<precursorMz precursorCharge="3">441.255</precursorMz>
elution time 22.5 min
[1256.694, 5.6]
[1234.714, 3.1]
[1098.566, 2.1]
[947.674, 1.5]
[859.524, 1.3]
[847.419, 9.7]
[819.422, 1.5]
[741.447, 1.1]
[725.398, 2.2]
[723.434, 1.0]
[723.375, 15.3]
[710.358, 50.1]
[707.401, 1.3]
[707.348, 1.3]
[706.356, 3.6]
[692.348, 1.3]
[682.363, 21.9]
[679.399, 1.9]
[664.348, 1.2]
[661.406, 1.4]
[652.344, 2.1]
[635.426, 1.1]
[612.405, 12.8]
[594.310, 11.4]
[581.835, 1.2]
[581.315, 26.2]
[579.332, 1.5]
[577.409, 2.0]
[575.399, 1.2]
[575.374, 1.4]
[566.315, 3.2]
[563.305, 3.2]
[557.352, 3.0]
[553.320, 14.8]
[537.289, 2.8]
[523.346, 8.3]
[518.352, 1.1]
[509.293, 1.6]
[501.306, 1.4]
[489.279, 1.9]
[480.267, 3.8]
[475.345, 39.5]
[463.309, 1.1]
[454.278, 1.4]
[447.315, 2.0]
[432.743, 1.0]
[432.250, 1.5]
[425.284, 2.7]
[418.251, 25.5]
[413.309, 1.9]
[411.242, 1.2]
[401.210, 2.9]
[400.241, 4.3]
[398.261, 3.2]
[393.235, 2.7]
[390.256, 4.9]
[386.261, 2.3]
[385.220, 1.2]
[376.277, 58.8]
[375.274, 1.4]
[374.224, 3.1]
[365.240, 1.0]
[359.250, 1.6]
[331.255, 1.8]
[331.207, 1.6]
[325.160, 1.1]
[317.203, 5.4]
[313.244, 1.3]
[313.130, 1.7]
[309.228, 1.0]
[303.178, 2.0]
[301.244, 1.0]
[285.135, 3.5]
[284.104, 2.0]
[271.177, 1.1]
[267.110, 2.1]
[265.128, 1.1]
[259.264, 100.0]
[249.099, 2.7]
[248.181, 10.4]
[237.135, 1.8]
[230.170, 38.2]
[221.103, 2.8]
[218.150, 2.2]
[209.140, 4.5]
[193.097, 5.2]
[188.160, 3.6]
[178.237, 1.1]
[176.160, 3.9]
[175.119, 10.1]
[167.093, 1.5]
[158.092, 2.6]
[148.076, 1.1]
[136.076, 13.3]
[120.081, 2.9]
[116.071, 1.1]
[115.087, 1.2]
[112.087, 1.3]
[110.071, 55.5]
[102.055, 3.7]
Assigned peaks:
* 102.055 = Imm-E
* 110.071 = Imm-H
* 136.076 = Imm-Y
* 209.140 = int. HV-CO
* 230.170 = whole tag
* 237.135 = int. HV
* 249.099 = int. EH-H2O
* 267.110 = int. EH
* 317.203 = b1
* 359.250 = y1-NH3
* 376.277 = y1
* 390.256 = a2
* 400.241 = b2-H2O
* 418.251 = b2
* 475.345 = y2
* 553.320 = a3
* 563.305 = b3-H2O
* 581.315 = b3
* 612.405 = y3
* 682.363 = a4
* 692.348 = b4-H2O
* 710.358 = b4
* 723.434 = y4-H2O
* 741.447 = y4
* 819.422 = a5
* 847.419 = b5
Leading candidate: (tmt)-STYEHVK(tmt) (confidence 0.99)
PTMs: a TMT 6/10/11-plex tag on the N-terminus and a TMT 6/10/11-plex tag on K7
Chemical formula: C54[13C]8H98N12[15N]2O17
Theoretical neutral mass: 1320.7443 Da
Explained intensity: 58%
Cleavages seen: 6 of 6
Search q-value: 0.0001
Source protein: Uncharacterized protein YwjB (ywjB, P45862)
Position in protein: 53-59
Precursor neutral mass: 1320.743 Da

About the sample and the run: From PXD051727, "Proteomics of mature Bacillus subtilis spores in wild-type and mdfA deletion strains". organism=Bacillus subtilis PY79. Experimental condition: strain: PY79; material: mature spores; extract: high pH reversed-phase peptide fraction; fraction: 3. enzyme=trypsin. The peptides were measured on Orbitrap Fusion.